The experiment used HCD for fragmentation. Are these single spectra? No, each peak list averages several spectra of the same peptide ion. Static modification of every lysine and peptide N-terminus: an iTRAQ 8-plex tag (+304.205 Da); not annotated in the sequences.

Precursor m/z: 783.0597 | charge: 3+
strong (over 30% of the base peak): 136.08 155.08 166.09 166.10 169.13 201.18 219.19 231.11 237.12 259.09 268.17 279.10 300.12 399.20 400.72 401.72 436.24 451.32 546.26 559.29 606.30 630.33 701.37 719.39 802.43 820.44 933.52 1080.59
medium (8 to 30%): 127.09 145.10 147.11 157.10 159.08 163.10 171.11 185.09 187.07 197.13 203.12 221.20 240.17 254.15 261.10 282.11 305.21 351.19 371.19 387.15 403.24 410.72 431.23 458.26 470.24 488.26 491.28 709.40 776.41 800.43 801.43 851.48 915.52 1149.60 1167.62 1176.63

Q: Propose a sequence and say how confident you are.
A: GEDITLFSPSDVPGLYDAF
ID confidence: secure, 99%
Next best: none found

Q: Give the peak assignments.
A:
136.08  Y immonium
166.09  y1
237.12  y2
254.15  internal VPG
268.17  internal PGL
282.11  internal PSD-H2O
300.12  internal PSD
305.21  intact tag
387.15  internal SPSD
431.23  internal PGLY
491.28  b2
546.26  internal PGLYD
606.30  b3
719.39  b4
802.43  b5-H2O
820.44  b5
915.52  b6-H2O
933.52  b6
1080.59  b7
1167.62  b8

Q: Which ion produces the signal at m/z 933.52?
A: The annotation at m/z 933.52 is b6, which stands for the first 6 residues (GEDITL), charge 1+.

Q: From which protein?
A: Ribonucleoside-diphosphate reductase 1 subunit alpha (nrdA, P00452), residues 350 to 368.

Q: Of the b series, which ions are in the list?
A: b2, b3, b4, b5, b6, b7 and b8.